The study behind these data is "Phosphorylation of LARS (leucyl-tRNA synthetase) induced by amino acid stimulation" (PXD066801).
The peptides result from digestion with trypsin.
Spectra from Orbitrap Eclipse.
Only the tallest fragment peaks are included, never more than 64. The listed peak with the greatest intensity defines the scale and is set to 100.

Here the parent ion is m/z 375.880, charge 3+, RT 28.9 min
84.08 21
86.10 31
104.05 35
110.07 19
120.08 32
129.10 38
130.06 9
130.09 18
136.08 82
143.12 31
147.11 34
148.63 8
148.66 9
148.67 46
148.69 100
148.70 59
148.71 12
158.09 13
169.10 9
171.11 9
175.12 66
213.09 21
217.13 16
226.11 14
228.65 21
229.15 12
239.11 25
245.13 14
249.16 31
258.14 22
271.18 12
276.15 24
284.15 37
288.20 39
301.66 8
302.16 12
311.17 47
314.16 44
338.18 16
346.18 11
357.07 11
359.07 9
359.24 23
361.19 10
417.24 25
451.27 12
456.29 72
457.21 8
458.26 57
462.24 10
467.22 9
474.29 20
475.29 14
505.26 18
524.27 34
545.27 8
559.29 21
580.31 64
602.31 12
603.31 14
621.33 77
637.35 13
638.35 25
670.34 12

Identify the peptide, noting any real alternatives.
KTLDPDPAIR
Confidence in the match: firm, 99%
Other contenders: nothing close

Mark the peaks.
84.08,imm. K-NH3
86.10,imm. L/I
158.09,y1-NH3+
175.12,y1+
228.65,y4++
229.15,y4++ isotope
271.18,y2-NH3+
288.20,y2+
359.24,y3+
456.29,y4+
458.26,b4+
670.34,b6+

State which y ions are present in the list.
y1, y2, y3 and y4.

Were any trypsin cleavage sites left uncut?
Yes; the enzyme missed 1, after K1.

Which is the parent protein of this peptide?
Exportin-2 (CSE1L, P55060), residues 17 to 26.

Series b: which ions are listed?
b4 and b6.